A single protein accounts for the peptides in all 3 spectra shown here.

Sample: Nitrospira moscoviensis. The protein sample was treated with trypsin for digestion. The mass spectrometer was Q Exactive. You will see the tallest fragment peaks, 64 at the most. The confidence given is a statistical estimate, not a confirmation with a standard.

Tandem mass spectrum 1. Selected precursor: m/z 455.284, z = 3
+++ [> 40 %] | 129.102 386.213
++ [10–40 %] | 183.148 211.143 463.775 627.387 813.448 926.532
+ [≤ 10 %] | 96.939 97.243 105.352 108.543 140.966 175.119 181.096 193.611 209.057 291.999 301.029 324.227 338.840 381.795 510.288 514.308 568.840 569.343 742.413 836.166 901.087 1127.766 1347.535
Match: KVPLLADLKPGGR
Certainty: 0.99
Fragment annotation: 386.213 (y4), 211.143 (b2-NH3), 813.448 (y8), 627.387 (y6), 463.775 (y9 2+), 926.532 (y9), 510.288 (internal PLLAD), 175.119 (y1), 324.227 (internal PLL), 742.413 (y7), 514.308 (y5), 568.840 (y11 2+), 193.611 (y4 2+)

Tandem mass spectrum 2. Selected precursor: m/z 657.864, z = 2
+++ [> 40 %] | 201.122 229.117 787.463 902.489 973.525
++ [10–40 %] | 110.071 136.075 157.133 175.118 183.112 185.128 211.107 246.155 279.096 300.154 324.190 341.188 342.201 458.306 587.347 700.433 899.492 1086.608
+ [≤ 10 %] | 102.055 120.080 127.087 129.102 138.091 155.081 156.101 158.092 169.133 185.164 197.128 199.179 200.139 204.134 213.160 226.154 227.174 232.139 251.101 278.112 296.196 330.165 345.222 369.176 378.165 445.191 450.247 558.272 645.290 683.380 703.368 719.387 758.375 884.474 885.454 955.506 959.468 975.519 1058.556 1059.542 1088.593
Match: EVIADSIELVAR
Certainty: 0.99
Fragment annotation: 201.122 (a2), 229.117 (b2), 973.525 (y9), 902.489 (y8), 787.463 (y7), 1086.608 (y10), 587.347 (y5), 175.118 (y1), 324.190 (b3-H2O), 458.306 (y4), 211.107 (b2-H2O), 157.133 (internal IA-CO), 300.154 (internal IAD), 246.155 (y2), 700.433 (y6), 185.128 (internal IA), 342.201 (b3), 345.222 (y3), 102.055 (a1), 185.164 (internal VI-CO), 885.454 (y8-NH3), 213.160 (internal VI), 158.092 (y1-NH3), 955.506 (y9-H2O), 445.191 (internal DSIE), 330.165 (internal SIE), 884.474 (y8-H2O)

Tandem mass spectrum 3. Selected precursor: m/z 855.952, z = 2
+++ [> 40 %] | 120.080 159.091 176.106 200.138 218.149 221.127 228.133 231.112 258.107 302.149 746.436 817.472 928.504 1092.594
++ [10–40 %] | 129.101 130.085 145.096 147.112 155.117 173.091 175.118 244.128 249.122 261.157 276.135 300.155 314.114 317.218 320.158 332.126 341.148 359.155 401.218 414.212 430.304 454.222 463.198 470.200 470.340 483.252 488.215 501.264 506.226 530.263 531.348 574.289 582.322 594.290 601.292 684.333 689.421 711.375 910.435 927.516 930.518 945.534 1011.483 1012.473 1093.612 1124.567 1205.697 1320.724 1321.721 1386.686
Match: FTAADLFQAGGTTLVAK
Certainty: 0.99
Fragment annotation: 231.112 (b2-H2O), 120.080 (immonium F), 200.138 (y2-H2O), 302.149 (b3-H2O), 746.436 (y8), 1092.594 (y11), 817.472 (y9), 218.149 (y2), 928.504 (y10-NH3), 258.107 (internal AAD), 221.127 (a2), 359.155 (internal TAAD), 249.122 (b2), 945.534 (y10), 317.218 (y3), 147.112 (y1), 488.215 (b5-H2O), 129.101 (y1-H2O), 173.091 (internal TA), 531.348 (y5), 430.304 (y4), 1205.697 (y12), 320.158 (b3), 1321.721 (y13 M+1), 244.128 (internal TAA), 506.226 (b5), 276.135 (internal FQ), 261.157 (internal LF), 145.096 (internal TA-CO), 300.155 (internal ADL), 689.421 (y7), 130.085 (y1-NH3), 601.292 (b6-H2O), 927.516 (y10-H2O), 1320.724 (y13)
Looks chimeric with: NIWIPSM(+15.99)YGTYVITPEHLSGDR (3+), giving 175.118 (y1), 228.133 (b2), 414.212 (b3), 711.375 (b6), 910.435 (y8), 1011.483 (y9), 1124.567 (y10)

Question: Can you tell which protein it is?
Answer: Dihydroxy-acid dehydratase (ilvD, A0A0K2GGT9).

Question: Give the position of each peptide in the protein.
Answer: EVIADSIELVAR (101-112), KVPLLADLKPGGR (302-314), FTAADLFQAGGTTLVAK (315-331).

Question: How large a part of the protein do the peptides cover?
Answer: Coverage 8% (42/557 residues).